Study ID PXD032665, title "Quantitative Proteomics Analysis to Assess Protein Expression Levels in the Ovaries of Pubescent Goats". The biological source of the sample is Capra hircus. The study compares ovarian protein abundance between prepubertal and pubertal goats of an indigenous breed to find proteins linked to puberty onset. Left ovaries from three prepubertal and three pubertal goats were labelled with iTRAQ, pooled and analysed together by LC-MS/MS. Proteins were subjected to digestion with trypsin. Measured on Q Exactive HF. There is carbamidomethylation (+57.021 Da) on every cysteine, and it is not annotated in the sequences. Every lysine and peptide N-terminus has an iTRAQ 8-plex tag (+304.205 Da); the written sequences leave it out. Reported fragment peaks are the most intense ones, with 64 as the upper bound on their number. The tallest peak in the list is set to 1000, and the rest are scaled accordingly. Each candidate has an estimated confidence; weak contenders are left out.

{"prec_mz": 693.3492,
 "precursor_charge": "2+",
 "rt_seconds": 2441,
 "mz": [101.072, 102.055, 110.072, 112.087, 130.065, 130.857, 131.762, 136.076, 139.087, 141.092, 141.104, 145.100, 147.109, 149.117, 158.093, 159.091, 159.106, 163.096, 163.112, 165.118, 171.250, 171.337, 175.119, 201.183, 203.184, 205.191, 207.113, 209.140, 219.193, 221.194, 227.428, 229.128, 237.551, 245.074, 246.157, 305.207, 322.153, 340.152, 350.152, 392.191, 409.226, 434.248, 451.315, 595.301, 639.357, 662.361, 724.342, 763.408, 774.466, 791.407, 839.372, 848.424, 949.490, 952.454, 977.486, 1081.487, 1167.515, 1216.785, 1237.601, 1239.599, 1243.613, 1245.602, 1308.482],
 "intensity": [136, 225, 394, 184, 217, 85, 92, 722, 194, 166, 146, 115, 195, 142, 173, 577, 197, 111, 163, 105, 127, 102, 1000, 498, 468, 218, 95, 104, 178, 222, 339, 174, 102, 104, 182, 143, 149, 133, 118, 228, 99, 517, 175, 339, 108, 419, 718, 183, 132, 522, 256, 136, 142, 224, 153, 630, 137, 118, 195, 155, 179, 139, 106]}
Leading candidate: ELDEWYAR
Chance of being right: 0.99
Close rivals: nothing close
Intensity explained: 48%
Cleavages seen: 7 of 7
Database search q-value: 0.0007
Organism: Capra hircus
Assignments: 102.055 is imm. E | 112.087 is imm. R-NH3 | 136.076 is imm. Y | 158.093 is y1-NH3 | 159.091 is imm. W | 175.119 is y1 | 229.128 is y2-NH3 | 246.157 is y2 | 322.153 is internal-WY-CO | 350.152 is internal-WY | 392.191 is y3-NH3 | 409.226 is y3 | 434.248 is b1 | 595.301 is y4 | 662.361 is b3 | 724.342 is y5 | 791.407 is b4 | 839.372 is y6 | 949.490 is a5 | 952.454 is y7 | 977.486 is b5